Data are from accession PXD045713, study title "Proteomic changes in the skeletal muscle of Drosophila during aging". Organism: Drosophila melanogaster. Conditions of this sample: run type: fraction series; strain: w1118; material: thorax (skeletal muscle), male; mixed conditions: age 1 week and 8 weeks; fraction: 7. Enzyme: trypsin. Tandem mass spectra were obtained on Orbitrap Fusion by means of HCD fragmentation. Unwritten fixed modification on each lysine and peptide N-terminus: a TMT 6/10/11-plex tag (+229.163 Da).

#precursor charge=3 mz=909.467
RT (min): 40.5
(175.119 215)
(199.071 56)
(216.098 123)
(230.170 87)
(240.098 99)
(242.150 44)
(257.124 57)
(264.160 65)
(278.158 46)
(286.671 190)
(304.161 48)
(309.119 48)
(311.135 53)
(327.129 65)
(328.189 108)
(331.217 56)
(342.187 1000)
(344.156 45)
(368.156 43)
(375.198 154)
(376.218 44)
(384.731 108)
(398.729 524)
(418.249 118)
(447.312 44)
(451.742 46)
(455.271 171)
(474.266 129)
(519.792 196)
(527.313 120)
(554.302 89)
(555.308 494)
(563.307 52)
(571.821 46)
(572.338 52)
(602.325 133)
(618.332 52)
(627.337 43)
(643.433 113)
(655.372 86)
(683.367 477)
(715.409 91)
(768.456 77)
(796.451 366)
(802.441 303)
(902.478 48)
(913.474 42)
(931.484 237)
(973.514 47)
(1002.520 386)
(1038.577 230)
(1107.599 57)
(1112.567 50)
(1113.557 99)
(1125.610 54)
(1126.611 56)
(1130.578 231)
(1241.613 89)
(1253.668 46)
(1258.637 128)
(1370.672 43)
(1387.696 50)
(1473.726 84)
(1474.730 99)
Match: TSHQLLESQSQQQAESLQVAER
How sure: 0.99
Next best: none found
Molecular formula: C110[13C]4H189N34[15N]O42
Calculated monoisotopic mass: 2725.3834 Da
Share of listed intensity explained: 84%
Protein: Protein lava lamp (lva, Q8MSS1)
Taxon: Drosophila melanogaster
Observed mass: 2725.379 Da
Ion assignments: 175.119 = y1, 216.098 = int SQ, 230.170 = cleaved tag, 242.150 = int QL, 257.124 = int QQ, 278.158 = b3^2, 304.161 = y2, 331.217 = b1, 342.187 = b4^2, 344.156 = int QSQ, 375.198 = y3, 398.729 = b5^2, 418.249 = b2, 455.271 = b6^2, 474.266 = y4, 519.792 = b7^2, 527.313 = a3, 554.302 = b8-H2O^2, 555.308 = b3, 563.307 = b8^2, 602.325 = y5, 618.332 = b9-H2O^2, 627.337 = b9^2, 655.372 = a4, 683.367 = b4, 715.409 = y6, 768.456 = a5, 796.451 = b5, 802.441 = y7, 913.474 = y8-H2O, 931.484 = y8, 1002.520 = y9, 1038.577 = b7, 1107.599 = b8-H2O, 1112.567 = y10-H2O, 1113.557 = y10-NH3, 1125.610 = b8, 1126.611 = b8 13C, 1130.578 = y10, 1241.613 = y11-NH3, 1253.668 = b9, 1258.637 = y11, 1473.726 = y13, 1474.730 = y13 13C